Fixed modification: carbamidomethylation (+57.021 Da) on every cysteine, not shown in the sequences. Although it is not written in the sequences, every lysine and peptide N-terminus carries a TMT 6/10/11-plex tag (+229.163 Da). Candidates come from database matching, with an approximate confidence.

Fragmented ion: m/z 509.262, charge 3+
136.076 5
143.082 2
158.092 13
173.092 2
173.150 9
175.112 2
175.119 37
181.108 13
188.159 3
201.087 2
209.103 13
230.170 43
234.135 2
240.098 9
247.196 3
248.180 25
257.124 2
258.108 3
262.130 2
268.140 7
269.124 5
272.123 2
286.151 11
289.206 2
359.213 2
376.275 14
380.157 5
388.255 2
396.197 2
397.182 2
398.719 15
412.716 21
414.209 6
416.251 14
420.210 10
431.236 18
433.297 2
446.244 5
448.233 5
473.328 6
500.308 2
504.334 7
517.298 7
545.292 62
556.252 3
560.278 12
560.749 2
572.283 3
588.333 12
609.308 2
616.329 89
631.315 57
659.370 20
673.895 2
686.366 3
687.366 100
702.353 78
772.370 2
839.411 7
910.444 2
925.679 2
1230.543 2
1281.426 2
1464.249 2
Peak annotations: internal AA at 143.082 | y1-NH3 at 158.092 | internal EA-CO at 173.092 | y1 at 175.119 | internal AH-CO at 181.108 | internal EA at 201.087 | internal AH at 209.103 | intact tag at 230.170 | internal EQ-H2O at 240.098 | internal QQ at 257.124 | internal EQ at 258.108 | internal EAA at 272.123 | y2-NH3 at 286.151 | a1 at 388.255 | b5²⁺ at 412.716 | y3-NH3 at 414.209 | b1 at 416.251 | y7²⁺ at 420.210 | y3 at 431.236 | b6²⁺ at 448.233 | a2 at 517.298 | b2 at 545.292 | y4 at 560.278 | a3 at 588.333 | b3 at 616.329 | y5 at 631.315 | a4 at 659.370 | b4 at 687.366 | y6 at 702.353 | y7 at 839.411 | y8 at 910.444
Proposed sequence: WEAAHAAEQQR
Reliability: 99%
Share of listed intensity explained: 82%; Bonds covered: 9 of 10; Protein: Isoform 2 of HLA class I histocompatibility antigen, A alpha chain (HLA-A, P04439-2); Protein positions: 171-181; Protein's organism: Homo sapiens; Order taken from the database: none

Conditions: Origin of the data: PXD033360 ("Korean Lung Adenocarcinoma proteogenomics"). Organism(s): Homo sapiens. Peptides were generated by digestion with trypsin. Run on Q Exactive, fragmented with HCD.